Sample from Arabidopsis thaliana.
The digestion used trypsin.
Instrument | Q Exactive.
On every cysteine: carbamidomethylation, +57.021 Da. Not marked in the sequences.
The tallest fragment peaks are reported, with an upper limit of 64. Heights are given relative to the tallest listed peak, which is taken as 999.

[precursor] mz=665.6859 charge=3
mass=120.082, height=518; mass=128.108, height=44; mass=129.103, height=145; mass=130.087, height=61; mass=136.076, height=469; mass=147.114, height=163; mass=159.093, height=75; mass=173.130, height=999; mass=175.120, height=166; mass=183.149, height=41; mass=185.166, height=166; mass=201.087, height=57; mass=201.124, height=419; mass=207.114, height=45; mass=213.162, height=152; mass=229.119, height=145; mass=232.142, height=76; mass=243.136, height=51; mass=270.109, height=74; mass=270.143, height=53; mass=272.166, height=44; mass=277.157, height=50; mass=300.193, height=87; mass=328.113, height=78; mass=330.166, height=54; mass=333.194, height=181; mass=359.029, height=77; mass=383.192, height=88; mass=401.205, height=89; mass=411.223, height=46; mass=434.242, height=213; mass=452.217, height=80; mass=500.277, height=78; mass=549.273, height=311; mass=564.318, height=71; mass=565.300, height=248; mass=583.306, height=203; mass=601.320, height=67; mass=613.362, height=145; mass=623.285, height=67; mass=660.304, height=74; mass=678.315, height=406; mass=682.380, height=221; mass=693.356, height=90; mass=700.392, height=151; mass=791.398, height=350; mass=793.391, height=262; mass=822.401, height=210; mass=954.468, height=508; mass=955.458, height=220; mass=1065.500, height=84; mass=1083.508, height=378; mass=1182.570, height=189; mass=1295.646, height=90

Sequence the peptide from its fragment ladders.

Charge 3+ and m/z 665.6859 put the neutral mass of the precursor at 1994.036 Da.

y ladder (C-terminus first), start = water + proton (19.018):
y1 147.114: +128.096 = K
y2 333.194: +186.080 = W
y3 434.242: +101.048 = T
y4 549.273: +115.031 = D
y5 678.315: +129.042 = E
y6 791.398: +113.083 = L/I
y7 954.468: +163.070 = Y
y8 1083.508: +129.040 = E
y9 1182.570: +99.062 = V
y10 1295.646: +113.076 = L/I
From the final y ion to the full peptide (MH+): 699.40 = a gap (residues unknown)

b ions in order from the N-terminus, measured from a proton (1.007):
b2 201.124: +200.117 = a gap that may be L/I + S, or T + V (this step gives no order)
b3 272.166: +71.042 = A
b4 401.205: +129.039 = E
b6 601.320: +200.115 = a gap that may be L/I + S, or T + V (this step gives no order)
b7 700.392: +99.072 = V

From these steps alone: <200.117>AE<200.115>VLVEYLEDTWK. L is written for L/I.

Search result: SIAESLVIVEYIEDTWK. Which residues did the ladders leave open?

The gap of 200.117 is SI, calculated 200.116.
The gap of 200.115 is SL, calculated 200.116.
Peptide mass: 1994.025 Da (calculated).

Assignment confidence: confident
Peaks accounted for: 147.114 (y1) | 333.194 (y2) | 434.242 (y3) | 549.273 (y4) | 678.315 (y5) | 791.398 (y6) | 954.468 (y7) | 1083.508 (y8) | 1182.570 (y9) | 1295.646 (y10) | 201.124 (b2) | 272.166 (b3) | 401.205 (b4) | 601.320 (b6) | 700.392 (b7) | 129.103 (y1-H2O) | 130.087 (y1-NH3) | 660.304 (y5-H2O) | 1065.500 (y8-H2O) | 383.192 (b4-H2O) | 583.306 (b6-H2O) | 682.380 (b7-H2O) | 173.130 (a2) | 185.166 (internal-LV-CO) | 201.087 (internal-AE) | 213.162 (internal-LV) | 229.119 (internal-VE) | 243.136 (internal-IE) | 277.157 (internal-YI) | 300.193 (internal-SLV) | 330.166 (internal-ESL) | 136.076 (Imm-Y) | 159.093 (Imm-W)